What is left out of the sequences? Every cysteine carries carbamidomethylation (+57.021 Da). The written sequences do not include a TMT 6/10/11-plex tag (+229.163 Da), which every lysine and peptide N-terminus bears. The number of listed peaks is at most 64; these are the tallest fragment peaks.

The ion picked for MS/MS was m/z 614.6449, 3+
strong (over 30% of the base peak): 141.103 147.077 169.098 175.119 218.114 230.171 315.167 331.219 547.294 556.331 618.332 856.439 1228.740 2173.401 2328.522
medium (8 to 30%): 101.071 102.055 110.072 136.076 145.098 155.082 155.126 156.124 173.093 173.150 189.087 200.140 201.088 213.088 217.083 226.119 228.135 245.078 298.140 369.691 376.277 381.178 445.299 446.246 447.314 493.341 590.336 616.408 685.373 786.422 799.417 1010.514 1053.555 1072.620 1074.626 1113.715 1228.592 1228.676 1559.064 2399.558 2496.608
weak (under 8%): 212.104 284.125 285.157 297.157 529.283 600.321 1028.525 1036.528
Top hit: TPQENGATAGSGVQPAQ, probability 0.99
PTMs: only the fixed ones
Calculated mass: 1840.9118 Da
Mass error: +0.6 ppm
Intensity explained: 38%
Bonds covered: 9 of 16
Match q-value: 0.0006
Protein match: 1-acyl-sn-glycerol-3-phosphate acyltransferase beta (AGPAT2, O15120)
Neutral mass: 1840.913 Da
Fragment matches: {"101.07": "Q immonium", "102.06": "E immonium", "147.08": "y1", "201.09": "y2-NH3", "218.11": "y2", "230.17": "tag ion", "285.16": "internal GVQ", "297.16": "y3-H2O", "298.14": "y3-NH3", "315.17": "y3", "331.22": "b1", "556.33": "b3", "685.37": "b4", "799.42": "b5", "856.44": "b6", "1010.51": "b8-H2O", "1028.53": "b8"}

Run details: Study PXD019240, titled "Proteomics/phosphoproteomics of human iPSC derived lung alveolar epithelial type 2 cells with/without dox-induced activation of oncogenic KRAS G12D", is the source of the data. The sample derives from Homo sapiens. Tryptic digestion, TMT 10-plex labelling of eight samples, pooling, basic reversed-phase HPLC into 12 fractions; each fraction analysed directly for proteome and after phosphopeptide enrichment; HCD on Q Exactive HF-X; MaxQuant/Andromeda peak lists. Recorded for this sample: strain: iPSC line with NKX2-1 GFP and SFTPC tdTomato reporters; material: iPSC-derived alveolar epithelial type 2 cells; genotype: doxycycline-inducible KRAS G12D in AAVS1; extract: whole proteome; tmt mix: doxycycline vs vehicle. The digest was prepared with trypsin. Data acquired on Q Exactive HF-X. Where isotope peaks gave a fragment's charge, it was converted to its singly charged m/z.